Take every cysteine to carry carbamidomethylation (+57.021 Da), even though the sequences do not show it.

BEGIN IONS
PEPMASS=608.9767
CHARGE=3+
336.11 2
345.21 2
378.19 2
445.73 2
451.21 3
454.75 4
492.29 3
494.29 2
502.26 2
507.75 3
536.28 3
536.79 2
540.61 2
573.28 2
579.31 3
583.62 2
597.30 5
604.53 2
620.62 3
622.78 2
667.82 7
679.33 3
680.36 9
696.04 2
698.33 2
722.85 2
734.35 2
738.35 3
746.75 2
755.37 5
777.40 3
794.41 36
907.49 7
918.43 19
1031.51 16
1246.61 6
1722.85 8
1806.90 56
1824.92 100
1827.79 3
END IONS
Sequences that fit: {"STHAGSK(+86.04)YINTSFPTK": 0.40}
Observed mass: 1823.908 Da
Assignments:
345.21,y3
378.19,b7^2
445.73,y8-NH3^2
451.21,b8-NH3^2
492.29,y4
507.75,b9-NH3^2
573.28,b10^2
579.31,y5
680.36,y6
738.35,b7-NH3
755.37,b7
794.41,y7
907.49,y8
918.43,b8
1031.51,b9
1246.61,b11
1824.92,parent

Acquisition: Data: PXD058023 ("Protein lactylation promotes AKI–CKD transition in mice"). This sample is of Mus musculus origin. The sample: material: kidney. The protein sample was treated with trypsin for digestion. These spectra were measured on timsTOF Pro. Peaks come from MaxQuant's processed lists, in which most multiply charged fragments are given as 1+.